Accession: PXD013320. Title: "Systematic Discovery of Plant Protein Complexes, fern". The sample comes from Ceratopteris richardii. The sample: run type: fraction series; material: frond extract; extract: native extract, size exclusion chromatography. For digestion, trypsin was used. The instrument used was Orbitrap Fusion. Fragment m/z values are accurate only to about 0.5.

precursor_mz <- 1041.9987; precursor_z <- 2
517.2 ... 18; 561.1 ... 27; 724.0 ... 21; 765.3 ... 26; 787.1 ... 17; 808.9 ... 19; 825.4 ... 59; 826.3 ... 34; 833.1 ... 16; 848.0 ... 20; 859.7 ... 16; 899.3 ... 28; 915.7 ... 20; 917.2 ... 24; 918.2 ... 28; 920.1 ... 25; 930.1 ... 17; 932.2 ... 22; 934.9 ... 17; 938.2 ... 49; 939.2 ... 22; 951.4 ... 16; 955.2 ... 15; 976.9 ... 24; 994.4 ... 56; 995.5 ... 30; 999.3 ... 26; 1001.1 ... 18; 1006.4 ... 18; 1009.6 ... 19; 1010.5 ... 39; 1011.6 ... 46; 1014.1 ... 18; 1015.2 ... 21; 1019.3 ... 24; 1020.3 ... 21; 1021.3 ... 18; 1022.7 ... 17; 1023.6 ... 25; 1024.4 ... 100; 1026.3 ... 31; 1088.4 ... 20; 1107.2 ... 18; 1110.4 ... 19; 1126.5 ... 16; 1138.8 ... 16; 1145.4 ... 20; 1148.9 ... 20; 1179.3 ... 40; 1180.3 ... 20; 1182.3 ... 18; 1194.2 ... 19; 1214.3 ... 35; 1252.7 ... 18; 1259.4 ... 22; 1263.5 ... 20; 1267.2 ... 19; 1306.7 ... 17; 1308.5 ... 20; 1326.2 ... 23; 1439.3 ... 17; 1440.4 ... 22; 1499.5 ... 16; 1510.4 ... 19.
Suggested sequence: AQDEEALM(ox)QIITYDAVEK (secure, 99%)
Modified residues: oxidation on M8 | Chemical formula: C89H143N21O34S | Calculated mass: 2081.9827 Da | Precursor mass error: +0.1 ppm | Share of listed intensity explained: 22% | Backbone bonds with an ion: 7 of 17 | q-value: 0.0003 | Protein: chorismate mutase (KP509_21G045300, A0A8T2SBE9) | Protein positions: 251-268 | Organism: Ceratopteris richardii | Measured neutral mass: 2081.983 Da | Order not fixed by the main ion series: Q2-E5, A6-M8, Q9-I10, D14-K18
Peak annotations: 561.1 [y5] | 724.0 [y6 +Y] | 825.4 [y7 +T] | 938.2 [y8 +I] | 1179.3 [y10 +QI] | 1510.4 [y13 +ALM(ox)] | 1006.4 [y17^2] | 1145.4 [b10] | 1015.2 [b9-17] | 826.3 [y7 M+1] | 939.2 [y8 M+1] | 1180.3 [y10 M+1]